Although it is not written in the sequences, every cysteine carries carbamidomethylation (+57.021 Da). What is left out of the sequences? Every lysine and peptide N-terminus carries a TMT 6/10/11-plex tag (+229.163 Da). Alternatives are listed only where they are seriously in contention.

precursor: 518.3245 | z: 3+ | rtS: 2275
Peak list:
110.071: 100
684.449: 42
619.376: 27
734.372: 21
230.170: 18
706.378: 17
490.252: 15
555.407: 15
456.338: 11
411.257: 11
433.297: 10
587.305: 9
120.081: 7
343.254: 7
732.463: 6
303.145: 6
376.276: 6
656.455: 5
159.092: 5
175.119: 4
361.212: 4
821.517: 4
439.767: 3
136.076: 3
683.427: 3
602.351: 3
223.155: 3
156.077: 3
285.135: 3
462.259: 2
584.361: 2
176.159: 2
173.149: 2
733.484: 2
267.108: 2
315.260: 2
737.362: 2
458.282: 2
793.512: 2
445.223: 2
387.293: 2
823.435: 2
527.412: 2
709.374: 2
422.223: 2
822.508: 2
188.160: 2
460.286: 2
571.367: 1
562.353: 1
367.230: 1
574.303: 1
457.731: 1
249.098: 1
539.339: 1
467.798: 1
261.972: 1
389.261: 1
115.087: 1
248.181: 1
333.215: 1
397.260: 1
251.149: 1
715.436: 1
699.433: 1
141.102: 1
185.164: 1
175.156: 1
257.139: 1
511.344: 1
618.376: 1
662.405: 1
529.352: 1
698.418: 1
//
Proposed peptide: unknown
Neutral mass: 1551.952 Da

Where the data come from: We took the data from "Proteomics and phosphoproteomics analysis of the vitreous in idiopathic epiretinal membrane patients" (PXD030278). Organism(s): Homo sapiens. Recorded for this sample: material: vitreous humor. Enzymatic digestion was performed using trypsin. Acquisition details: instrument Orbitrap Exploris 480, fragmentation HCD.